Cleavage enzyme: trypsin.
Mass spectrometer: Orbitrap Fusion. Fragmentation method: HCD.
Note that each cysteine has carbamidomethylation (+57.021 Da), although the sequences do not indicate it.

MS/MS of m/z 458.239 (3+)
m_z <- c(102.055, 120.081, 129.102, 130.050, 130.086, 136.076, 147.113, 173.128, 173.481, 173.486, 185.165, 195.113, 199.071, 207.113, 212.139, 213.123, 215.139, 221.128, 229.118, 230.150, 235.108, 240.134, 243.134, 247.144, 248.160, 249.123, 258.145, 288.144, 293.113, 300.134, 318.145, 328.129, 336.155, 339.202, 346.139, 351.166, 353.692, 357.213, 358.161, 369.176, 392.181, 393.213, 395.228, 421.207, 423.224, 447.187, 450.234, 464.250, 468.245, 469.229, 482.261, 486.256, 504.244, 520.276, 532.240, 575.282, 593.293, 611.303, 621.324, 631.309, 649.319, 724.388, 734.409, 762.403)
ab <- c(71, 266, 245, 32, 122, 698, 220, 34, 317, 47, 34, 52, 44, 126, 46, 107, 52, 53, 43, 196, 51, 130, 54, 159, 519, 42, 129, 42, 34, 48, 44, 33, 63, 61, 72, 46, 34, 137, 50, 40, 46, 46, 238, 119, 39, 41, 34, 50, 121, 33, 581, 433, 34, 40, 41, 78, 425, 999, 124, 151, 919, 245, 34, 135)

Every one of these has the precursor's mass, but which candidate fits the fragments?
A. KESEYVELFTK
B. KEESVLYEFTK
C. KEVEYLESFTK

C

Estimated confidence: 98%
Ion assignments:
m/z 102.055: immonium E
m/z 120.081: immonium F
m/z 129.102: y1-H2O
m/z 130.086: y1-NH3
m/z 136.076: immonium Y
m/z 147.113: y1
m/z 207.113: int. SF-CO
m/z 215.139: int. LE-CO
m/z 221.128: int. FT-CO
m/z 229.118: int. EV
m/z 230.150: a2
m/z 235.108: int. SF
m/z 240.134: b2-H2O
m/z 243.134: int. LE
m/z 248.160: y2
m/z 249.123: int. FT
m/z 258.145: b2
m/z 293.113: int. EY
m/z 318.145: int. SFT-H2O
m/z 336.155: int. SFT
m/z 339.202: b3-H2O
m/z 353.692: y6-H2O(2+)
m/z 357.213: b3
m/z 358.161: int. EVE
m/z 392.181: int. VEY
m/z 395.228: y3
m/z 464.250: y4-H2O
m/z 468.245: b4-H2O
m/z 469.229: b4-NH3
m/z 482.261: y4
m/z 486.256: b4
m/z 593.293: y5-H2O
m/z 611.303: y5
m/z 621.324: a5
m/z 631.309: b5-H2O
m/z 649.319: b5
m/z 724.388: y6
m/z 734.409: a6
m/z 762.403: b6